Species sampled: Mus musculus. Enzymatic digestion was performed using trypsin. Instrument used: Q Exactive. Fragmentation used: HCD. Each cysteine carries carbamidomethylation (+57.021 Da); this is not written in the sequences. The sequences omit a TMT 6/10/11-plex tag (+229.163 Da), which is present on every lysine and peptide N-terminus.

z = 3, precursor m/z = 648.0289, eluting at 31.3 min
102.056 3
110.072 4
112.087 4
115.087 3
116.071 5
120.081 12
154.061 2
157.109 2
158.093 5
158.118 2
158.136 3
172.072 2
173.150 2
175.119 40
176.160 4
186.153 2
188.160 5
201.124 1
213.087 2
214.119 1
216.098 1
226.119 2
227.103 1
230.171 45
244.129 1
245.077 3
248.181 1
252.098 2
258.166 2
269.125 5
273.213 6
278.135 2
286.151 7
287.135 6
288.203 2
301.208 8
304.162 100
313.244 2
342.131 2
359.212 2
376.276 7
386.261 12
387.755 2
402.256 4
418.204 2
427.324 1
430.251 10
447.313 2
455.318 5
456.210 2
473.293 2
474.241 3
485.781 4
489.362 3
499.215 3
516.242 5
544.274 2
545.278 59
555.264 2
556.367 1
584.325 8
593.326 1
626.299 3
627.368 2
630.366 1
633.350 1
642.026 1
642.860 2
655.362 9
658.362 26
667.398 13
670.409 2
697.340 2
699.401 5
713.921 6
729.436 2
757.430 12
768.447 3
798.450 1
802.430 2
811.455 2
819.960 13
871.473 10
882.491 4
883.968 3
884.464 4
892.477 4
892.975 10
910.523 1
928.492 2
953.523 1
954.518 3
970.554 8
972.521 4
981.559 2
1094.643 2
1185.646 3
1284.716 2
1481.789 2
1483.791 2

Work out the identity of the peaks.
304.162 y2, 545.278 b3, 230.171 whole tag, 175.119 y1, 658.362 b4, 667.398 internal-PKPD, 819.960 b11++, 757.430 b5, 871.473 b6, 430.251 b2, 970.554 y6, 584.325 y8-H2O++, 301.208 b1, 286.151 y2-H2O, 287.135 y2-NH3, 713.921 b9++, 273.213 a1, 699.401 y10++, 455.318 internal-PK, 516.242 y4, 158.093 y1-NH3, 972.521 b7, 112.087 Imm-R-NH3, 485.781 y6++, 402.256 a2, 499.215 y4-NH3, 102.056 Imm-E, 1185.646 y8, 954.518 b7-H2O, 245.077 internal-ED, 213.087 internal-PD, 157.109 y1-H2O, 342.131 internal-PDE, 729.436 a5, 1284.716 y9, 670.409 internal-NTPK, 642.860 y9++, 216.098 internal-NT, 953.523 y6-NH3, 214.119 internal-VN, 630.366 a4, 642.026 parent-H2O+++, 593.326 y8++, 556.367 internal-TPK, 427.324 internal-PK-CO

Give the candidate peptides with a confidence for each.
{"AEDIVNTPKPDER": "99%"}

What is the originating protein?
Alpha-actinin-2 (Actn2, Q9JI91), residues 231 to 243.

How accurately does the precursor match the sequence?
With a calculated m/z of 648.0264, the error comes to +3.9 ppm.

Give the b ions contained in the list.
b1, b2, b3, b4, b5, b6, b7, b9 and b11.